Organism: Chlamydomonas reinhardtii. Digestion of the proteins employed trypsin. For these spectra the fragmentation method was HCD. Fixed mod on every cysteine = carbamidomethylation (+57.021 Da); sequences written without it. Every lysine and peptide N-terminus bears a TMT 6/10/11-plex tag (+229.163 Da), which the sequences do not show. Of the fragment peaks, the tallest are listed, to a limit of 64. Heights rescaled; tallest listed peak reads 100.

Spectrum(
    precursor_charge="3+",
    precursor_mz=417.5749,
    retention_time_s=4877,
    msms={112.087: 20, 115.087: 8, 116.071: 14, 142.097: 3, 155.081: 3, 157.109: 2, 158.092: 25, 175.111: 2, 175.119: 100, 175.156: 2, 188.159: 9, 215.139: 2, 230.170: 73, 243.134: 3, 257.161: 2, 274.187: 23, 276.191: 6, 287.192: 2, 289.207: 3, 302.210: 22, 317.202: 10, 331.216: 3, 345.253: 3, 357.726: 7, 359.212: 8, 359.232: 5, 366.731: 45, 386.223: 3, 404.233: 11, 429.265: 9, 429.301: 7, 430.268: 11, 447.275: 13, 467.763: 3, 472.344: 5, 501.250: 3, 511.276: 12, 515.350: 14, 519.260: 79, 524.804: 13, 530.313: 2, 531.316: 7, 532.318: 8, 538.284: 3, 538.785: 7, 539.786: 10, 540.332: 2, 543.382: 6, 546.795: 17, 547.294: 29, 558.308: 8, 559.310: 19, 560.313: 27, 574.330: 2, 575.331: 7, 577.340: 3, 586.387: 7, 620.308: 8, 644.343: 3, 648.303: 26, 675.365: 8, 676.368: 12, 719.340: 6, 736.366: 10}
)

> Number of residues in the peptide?
Length: 7 residues.

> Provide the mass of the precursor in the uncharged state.
Computed: 1249.703 Da. Method: (m/z − 1.00728) × 3.

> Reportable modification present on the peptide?
No, nothing to report.

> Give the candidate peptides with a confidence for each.
SSDEAKR - secure

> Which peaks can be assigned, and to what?
175.119	y1+
519.260	b3+
230.170	tag ion
366.731	y4++
648.303	b4+
158.092	y1-NH3+
302.210	y3++
112.087	R-NH3 immonium
515.350	y2-NH3+
404.233	b2+
317.202	b1+
620.308	a4+
357.726	y4-H2O++
429.301	int(AK)
586.387	y3-NH3+
719.340	b5+
467.763	y6++
386.223	b2-H2O+
501.250	b3-H2O+
289.207	a1+
157.109	y1-H2O+

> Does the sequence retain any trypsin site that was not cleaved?
1, located after K6.

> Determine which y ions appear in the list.
y1, y3, y4 and y6.

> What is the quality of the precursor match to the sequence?
That is an error of -0.3 ppm, since the calculated m/z is 417.5750.

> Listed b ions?
b1, b2, b3, b4 and b5.